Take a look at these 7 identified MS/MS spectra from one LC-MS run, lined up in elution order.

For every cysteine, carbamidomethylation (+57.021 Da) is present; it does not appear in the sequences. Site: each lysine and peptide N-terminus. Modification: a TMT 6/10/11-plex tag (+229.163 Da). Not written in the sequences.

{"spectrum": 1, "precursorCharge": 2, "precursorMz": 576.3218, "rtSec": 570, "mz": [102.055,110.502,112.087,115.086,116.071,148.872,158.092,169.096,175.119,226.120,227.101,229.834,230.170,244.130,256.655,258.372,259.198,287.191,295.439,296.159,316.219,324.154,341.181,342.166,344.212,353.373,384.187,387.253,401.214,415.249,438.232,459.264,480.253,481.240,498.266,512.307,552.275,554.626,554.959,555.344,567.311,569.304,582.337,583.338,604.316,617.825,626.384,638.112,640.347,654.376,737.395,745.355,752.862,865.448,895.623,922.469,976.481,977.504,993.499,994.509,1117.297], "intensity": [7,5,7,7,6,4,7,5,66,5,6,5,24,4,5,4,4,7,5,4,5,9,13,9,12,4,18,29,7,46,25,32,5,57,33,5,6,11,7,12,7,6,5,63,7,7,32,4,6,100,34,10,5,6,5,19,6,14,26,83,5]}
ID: GGAPAAPPER - secure, 99%
Error: -0.6 ppm
Matched intensity: 65%
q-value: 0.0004
Taxon: Gallus gallus
What each peak is: Imm-E = 102.055 | Imm-R-NH3 = 112.087 | y1-NH3 = 158.092 | int(AP) = 169.096 | y1 = 175.119 | int(GAP) = 226.120 | int(PE) = 227.101 | tag ion = 230.170 | a1 = 259.198 | b1 = 287.191 | a2 = 316.219 | int(PPE) = 324.154 | b2 = 344.212 | y3-NH3 = 384.187 | a3 = 387.253 | y3 = 401.214 | b3 = 415.249 | y4-H2O = 480.253 | y4-NH3 = 481.240 | y4 = 498.266 | b4 = 512.307 | y5-NH3 = 552.275 | a5 = 555.344 | parent-H2O²⁺ = 567.311 | y5 = 569.304 | b5 = 583.338 | a6 = 626.384 | y6 = 640.347 | b6 = 654.376 | y7 = 737.395 | y9 = 865.448

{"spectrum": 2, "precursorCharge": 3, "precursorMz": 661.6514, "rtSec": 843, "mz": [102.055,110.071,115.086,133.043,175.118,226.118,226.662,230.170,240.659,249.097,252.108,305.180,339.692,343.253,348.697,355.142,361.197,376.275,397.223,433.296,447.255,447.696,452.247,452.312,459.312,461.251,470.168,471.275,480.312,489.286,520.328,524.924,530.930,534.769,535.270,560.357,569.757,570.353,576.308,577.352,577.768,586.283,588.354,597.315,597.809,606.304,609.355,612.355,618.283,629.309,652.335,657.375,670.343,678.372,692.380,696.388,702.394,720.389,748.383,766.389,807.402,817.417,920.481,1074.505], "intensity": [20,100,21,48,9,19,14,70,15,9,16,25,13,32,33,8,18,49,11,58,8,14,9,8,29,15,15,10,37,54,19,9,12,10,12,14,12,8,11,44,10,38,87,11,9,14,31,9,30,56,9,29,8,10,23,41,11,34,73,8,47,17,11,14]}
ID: GTTVCPPCDNEM(+15.99)K - secure, 99%
Error: +0.5 ppm
Matched intensity: 40%
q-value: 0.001
Taxon: Gallus gallus
What each peak is: Imm-E = 102.055 | Imm-C(cam) = 133.043 | tag ion = 230.170 | int(CPP) = 355.142 | y1 = 376.275 | y2-CH4SO = 459.312 | int(PPCD) = 470.168 | b3-H2O = 471.275 | b3 = 489.286 | a4 = 560.357 | y7²⁺ = 569.757 | y8-CH4SO²⁺ = 586.283 | b4 = 588.354 | y8²⁺ = 618.283 | y4-CH4SO = 702.394 | a5 = 720.389 | b5 = 748.383 | y4 = 766.389 | y7-CH4SO = 1074.505

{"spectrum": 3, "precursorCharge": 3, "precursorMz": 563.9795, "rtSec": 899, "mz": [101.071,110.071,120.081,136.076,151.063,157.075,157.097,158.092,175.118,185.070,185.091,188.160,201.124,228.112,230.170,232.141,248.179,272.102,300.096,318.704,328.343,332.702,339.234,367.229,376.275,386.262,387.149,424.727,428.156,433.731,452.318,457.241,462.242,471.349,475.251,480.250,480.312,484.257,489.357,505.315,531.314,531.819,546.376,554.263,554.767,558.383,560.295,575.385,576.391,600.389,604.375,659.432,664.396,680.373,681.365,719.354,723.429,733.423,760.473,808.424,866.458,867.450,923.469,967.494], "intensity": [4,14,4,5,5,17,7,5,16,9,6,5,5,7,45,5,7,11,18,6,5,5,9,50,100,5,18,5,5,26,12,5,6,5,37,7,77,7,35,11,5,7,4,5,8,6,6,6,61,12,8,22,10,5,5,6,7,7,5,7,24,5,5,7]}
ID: HLPSSDTM(+15.99)SLK - secure, 99%
Error: -0.4 ppm
Matched intensity: 70%
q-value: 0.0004
What each peak is: Imm-H = 110.071 | int(PS-CO) = 157.097 | int(PS) = 185.091 | int(SL) = 201.124 | tag ion = 230.170 | b4²⁺ = 332.702 | a1 = 339.234 | b1 = 367.229 | y1 = 376.275 | int(PSSD) = 387.149 | b6-H2O²⁺ = 424.727 | b6²⁺ = 433.731 | a2 = 452.318 | y2-H2O = 471.349 | b7-H2O²⁺ = 475.251 | b2 = 480.312 | b7²⁺ = 484.257 | y2 = 489.357 | y3-H2O = 558.383 | y3 = 576.391 | y4-CH4SO = 659.432 | b4 = 664.396 | y4 = 723.429 | b5-H2O = 733.423 | y5-CH4SO = 760.473 | b6 = 866.458 | b7 = 967.494

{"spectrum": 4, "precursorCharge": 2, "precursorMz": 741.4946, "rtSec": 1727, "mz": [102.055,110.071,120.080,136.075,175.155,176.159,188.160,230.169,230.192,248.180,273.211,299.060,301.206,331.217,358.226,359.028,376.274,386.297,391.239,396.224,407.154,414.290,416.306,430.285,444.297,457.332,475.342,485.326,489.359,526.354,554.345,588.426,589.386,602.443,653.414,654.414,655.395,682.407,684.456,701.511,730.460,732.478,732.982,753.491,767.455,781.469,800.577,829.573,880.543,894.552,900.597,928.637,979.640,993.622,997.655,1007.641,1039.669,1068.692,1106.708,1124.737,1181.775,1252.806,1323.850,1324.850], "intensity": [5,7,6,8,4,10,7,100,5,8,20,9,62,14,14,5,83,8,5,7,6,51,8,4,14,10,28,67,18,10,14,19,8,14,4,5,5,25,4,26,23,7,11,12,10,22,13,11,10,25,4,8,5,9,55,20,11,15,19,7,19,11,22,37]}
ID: ALAPAGGIILK - secure, 99%
Error: -0.0 ppm
Matched intensity: 55%
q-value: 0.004
Taxon: Gallus gallus
What each peak is: tag ion = 230.169 | a1 = 273.211 | b1 = 301.206 | y1 = 376.274 | a2 = 386.297 | int(PAGGI) = 396.224 | b2 = 414.290 | a3 = 457.332 | b3 = 485.326 | y2 = 489.359 | y3 = 602.443 | b5 = 653.414 | parent-H2O²⁺ = 732.478 | parent-NH3²⁺ = 732.982 | b7 = 767.455 | y6 = 829.573 | b8 = 880.543 | y7 = 900.597 | b9 = 993.622 | y8 = 997.655 | y9 = 1068.692 | b10 = 1106.708 | y10 = 1181.775
Probable second peptide in the scan: AGPVQVLIVK [z=2] - b2 = 358.226 | y2 = 475.342 | b4 = 554.345 | y3 = 588.426 | b5 = 682.407 | y4 = 701.511 | b6 = 781.469 | y5 = 800.577 | b7 = 894.552 | y6 = 928.637 | b8 = 1007.641

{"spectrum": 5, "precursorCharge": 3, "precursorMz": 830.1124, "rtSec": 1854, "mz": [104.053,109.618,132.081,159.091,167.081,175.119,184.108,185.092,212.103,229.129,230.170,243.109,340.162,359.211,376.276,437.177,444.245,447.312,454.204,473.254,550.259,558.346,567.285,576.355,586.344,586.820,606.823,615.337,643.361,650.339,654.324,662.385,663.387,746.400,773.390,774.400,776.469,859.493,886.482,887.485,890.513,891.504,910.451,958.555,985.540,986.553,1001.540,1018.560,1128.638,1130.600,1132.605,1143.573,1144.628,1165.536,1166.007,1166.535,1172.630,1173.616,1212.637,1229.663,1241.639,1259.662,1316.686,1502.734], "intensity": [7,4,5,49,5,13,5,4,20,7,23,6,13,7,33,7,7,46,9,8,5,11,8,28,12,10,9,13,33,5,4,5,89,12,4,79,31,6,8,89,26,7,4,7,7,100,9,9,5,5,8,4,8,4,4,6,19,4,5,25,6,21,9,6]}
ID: ENLGMLVWSPNQNLSEAK - secure, 99%
Error: -1.8 ppm
Matched intensity: 85%
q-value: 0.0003
Taxon: Gallus gallus
What each peak is: Imm-M = 104.053 | Imm-W = 159.091 | int(SP-H2O) = 167.081 | int(PN-CO) = 184.108 | int(SP) = 185.092 | int(PN) = 212.103 | tag ion = 230.170 | int(NQ) = 243.109 | int(PNQ) = 340.162 | b1 = 359.211 | y1 = 376.276 | y2 = 447.312 | int(PNQN) = 454.204 | b2 = 473.254 | a3 = 558.346 | int(PNQNL) = 567.285 | y3 = 576.355 | b3 = 586.344 | y9-NH3²⁺ = 606.823 | y9²⁺ = 615.337 | b4 = 643.361 | y10-NH3²⁺ = 650.339 | y4 = 663.387 | a5 = 746.400 | b5 = 774.400 | y5 = 776.469 | a6 = 859.493 | b6 = 887.485 | y6 = 890.513 | a7 = 958.555 | b7 = 986.553 | y7-NH3 = 1001.540 | y8 = 1132.605 | b8 = 1172.630 | y9-NH3 = 1212.637 | y9 = 1229.663 | b9 = 1259.662 | y10 = 1316.686

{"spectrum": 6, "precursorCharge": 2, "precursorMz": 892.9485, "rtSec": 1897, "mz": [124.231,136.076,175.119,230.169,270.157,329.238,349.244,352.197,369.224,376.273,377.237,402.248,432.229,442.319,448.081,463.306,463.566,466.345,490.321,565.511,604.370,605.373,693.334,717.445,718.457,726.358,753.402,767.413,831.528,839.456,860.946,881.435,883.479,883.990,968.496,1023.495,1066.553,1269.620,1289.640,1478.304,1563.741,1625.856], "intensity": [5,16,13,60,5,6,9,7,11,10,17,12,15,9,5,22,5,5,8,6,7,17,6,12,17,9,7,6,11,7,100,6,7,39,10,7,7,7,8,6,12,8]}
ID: SDFFLEGPFM(+15.99)PPR - probable, 90%
Error: +1.0 ppm
Matched intensity: 44%
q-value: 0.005
What each peak is: y1 = 175.119 | tag ion = 230.169 | y3-NH3 = 352.197 | y3 = 369.224 | b2 = 432.229 | b4 = 726.358 | y7-CH4SO = 753.402 | b5 = 839.456 | parent-CH4SO²⁺ = 860.946 | b6 = 968.496 | b9 = 1269.620

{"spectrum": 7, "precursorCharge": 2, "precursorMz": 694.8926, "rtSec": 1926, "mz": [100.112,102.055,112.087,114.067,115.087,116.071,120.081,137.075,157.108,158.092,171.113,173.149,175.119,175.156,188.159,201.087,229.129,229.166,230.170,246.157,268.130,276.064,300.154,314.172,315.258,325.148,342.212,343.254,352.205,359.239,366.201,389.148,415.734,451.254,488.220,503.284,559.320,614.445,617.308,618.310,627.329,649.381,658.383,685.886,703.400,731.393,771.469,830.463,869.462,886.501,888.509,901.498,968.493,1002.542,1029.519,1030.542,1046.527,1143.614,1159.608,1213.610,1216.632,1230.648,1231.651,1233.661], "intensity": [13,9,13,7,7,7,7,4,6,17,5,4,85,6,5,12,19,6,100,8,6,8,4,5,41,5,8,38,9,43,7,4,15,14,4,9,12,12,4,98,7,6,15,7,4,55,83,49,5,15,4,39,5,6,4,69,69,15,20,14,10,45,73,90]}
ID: ICDIVAELAR - secure, 99%
Error: +0.7 ppm
Matched intensity: 68%
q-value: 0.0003
Taxon: Gallus gallus
What each peak is: Imm-E = 102.055 | Imm-R-NH3 = 112.087 | y1-H2O = 157.108 | y1-NH3 = 158.092 | int(VA) = 171.113 | y1 = 175.119 | int(AE) = 201.087 | y2-NH3 = 229.129 | tag ion = 230.170 | y2 = 246.157 | int(CD) = 276.064 | int(VAE) = 300.154 | int(AEL) = 314.172 | a1 = 315.258 | y3-NH3 = 342.212 | b1 = 343.254 | y3 = 359.239 | int(CDI) = 389.148 | b2 = 503.284 | y5 = 559.320 | b3 = 618.310 | y6 = 658.383 | parent-H2O²⁺ = 685.886 | a4 = 703.400 | b4 = 731.393 | y7 = 771.469 | b5 = 830.463 | y8 = 886.501 | b6 = 901.498 | a7 = 1002.542 | b7 = 1030.542 | y9 = 1046.527

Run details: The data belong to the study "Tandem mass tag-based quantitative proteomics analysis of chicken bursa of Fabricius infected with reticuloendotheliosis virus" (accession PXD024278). The sample was prepared from Gallus gallus. Enzyme: trypsin. Instrument: Q Exactive Plus (fragmentation by HCD).